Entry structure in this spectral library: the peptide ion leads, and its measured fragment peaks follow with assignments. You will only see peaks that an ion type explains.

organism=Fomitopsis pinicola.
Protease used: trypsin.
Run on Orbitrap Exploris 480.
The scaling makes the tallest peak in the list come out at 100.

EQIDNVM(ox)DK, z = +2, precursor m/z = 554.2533
129.102 39 y(1)-H2O
240.097 100 b(2)-H2O
258.108 47 b(2)
262.141 20 y(2)
409.175 45 y(3)
622.288 30 y(5)
673.318 45 y(6)-CH4SO
737.312 100 y(6)
786.397 50 y(7)-CH4SO
850.401 50 y(7)
ID confidence: 0.99